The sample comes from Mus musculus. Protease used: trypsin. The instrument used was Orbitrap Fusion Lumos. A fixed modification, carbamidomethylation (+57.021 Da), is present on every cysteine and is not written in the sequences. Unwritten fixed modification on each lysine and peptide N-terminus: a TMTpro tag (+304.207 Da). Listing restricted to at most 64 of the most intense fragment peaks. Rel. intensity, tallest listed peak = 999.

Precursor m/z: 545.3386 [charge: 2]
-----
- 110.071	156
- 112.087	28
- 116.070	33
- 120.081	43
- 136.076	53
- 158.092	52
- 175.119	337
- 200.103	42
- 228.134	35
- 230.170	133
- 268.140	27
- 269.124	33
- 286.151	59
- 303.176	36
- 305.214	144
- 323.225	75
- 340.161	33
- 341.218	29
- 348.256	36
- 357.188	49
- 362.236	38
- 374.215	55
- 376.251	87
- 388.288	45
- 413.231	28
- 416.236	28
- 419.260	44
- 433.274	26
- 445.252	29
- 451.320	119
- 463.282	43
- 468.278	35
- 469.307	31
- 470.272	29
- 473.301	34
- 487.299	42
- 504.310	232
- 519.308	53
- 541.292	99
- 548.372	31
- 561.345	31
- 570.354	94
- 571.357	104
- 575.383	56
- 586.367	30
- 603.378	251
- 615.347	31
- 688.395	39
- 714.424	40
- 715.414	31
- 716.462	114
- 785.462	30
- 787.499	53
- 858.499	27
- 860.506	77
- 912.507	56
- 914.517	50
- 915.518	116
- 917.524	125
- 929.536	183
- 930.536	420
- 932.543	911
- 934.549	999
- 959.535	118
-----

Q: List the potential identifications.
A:
  AQVLAQR - 0.99

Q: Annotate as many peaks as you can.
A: y1 at 175.119 | y2 at 303.176 | y3 at 374.215 | y4 at 487.299 | y5 at 586.367 | y6 at 714.424 | b1 at 376.251 | b2 at 504.310 | b3 at 603.378 | b4 at 716.462 | b5 at 787.499 | y1-NH3 at 158.092 | y2-NH3 at 286.151 | y3-NH3 at 357.188 | y4-NH3 at 470.272 | a1 at 348.256 | a3 at 575.383 | internal QVL at 341.218 | Imm-R-NH3 at 112.087 | whole tag at 305.214

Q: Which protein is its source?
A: Dermatan-sulfate epimerase (Dse, Q8BLI4), residues 841 to 847.